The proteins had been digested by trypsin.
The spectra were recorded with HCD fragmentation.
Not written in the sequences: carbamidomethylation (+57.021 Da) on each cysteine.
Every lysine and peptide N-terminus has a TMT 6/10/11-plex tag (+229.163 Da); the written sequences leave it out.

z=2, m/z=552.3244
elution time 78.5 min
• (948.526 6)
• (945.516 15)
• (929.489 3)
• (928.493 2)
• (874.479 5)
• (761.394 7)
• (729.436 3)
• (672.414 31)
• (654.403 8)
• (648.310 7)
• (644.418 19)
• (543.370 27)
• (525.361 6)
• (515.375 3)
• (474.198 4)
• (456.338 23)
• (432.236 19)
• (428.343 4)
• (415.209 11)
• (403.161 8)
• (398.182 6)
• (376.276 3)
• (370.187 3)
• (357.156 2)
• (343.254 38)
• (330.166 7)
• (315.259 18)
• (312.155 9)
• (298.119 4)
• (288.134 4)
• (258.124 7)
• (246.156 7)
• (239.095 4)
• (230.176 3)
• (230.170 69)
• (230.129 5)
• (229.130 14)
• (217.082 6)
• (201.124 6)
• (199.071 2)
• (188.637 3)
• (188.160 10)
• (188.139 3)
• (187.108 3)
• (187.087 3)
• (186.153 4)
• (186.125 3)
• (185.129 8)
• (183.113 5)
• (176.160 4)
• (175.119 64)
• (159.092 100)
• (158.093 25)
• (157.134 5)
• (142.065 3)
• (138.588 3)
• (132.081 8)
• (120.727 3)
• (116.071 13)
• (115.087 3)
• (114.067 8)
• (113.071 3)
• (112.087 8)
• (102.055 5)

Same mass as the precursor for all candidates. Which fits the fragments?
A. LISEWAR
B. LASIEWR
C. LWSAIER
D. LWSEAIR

The answer is LISEWAR, option A.

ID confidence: near certain
Peaks accounted for: {"159.09": "imm. W", "230.17": "whole tag", "175.12": "y1", "343.25": "b1", "672.41": "b4", "543.37": "b3", "158.09": "y1-NH3", "456.34": "b2", "432.24": "y3", "644.42": "a4", "315.26": "a1", "229.13": "y2-NH3", "415.21": "y3-NH3", "312.16": "int ISE-H2O", "403.16": "int SEW", "654.40": "b4-H2O", "112.09": "imm. R-NH3", "761.39": "y6", "648.31": "y5", "246.16": "y2", "258.12": "int WA", "330.17": "int ISE", "217.08": "int SE", "525.36": "b3-H2O", "201.12": "int IS", "102.06": "imm. E", "230.13": "int WA-CO", "183.11": "int IS-H2O", "428.34": "a2", "474.20": "int SEWA", "515.38": "a3", "199.07": "int SE-H2O"}